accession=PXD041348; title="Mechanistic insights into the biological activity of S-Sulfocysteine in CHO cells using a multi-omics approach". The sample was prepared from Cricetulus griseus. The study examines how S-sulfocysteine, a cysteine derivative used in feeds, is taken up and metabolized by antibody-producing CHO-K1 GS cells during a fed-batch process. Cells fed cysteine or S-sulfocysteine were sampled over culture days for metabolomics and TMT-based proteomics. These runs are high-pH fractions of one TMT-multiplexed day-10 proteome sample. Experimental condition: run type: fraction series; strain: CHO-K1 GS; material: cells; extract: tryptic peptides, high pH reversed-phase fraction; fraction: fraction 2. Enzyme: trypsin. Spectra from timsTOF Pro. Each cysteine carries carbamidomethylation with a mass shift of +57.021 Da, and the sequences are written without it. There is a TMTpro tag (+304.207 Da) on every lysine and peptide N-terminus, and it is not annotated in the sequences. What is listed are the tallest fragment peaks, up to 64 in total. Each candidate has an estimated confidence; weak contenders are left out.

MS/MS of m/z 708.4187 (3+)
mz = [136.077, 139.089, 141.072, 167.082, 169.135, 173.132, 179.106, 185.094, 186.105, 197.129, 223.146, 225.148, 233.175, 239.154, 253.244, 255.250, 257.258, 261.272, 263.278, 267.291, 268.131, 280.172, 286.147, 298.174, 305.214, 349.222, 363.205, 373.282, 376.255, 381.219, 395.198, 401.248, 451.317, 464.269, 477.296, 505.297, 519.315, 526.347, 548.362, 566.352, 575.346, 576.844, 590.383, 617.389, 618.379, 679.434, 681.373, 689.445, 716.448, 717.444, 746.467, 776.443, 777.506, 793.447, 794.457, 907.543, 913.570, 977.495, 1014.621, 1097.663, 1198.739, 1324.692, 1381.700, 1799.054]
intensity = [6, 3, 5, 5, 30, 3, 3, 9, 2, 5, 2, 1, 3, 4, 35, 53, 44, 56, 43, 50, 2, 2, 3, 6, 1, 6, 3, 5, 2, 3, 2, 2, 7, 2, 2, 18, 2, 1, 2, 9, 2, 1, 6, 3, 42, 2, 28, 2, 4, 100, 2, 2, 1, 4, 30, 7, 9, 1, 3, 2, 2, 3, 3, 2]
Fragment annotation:
451.32 → y1
566.35 → y2
681.37 → y3
794.46 → y4
907.54 → y5
376.26 → b1
505.30 → b2
618.38 → b3
717.44 → b4
913.57 → b6
1014.62 → b7
776.44 → y4-H2O
1097.66 → b8-H2O
477.30 → a2
590.38 → a3
298.17 → internal-PVT
305.21 → tag ion
Candidate: AEIVPVTTTILDDK
Match confidence: 99%
Modified residues: only the fixed ones | Theoretical neutral mass: 2122.2382 Da | Precursor mass error: -1.9 ppm | Backbone bonds with an ion: 11 of 13 | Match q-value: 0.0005 | Observed mass: 2122.234 Da | Residues the ladder does not order: P5-V6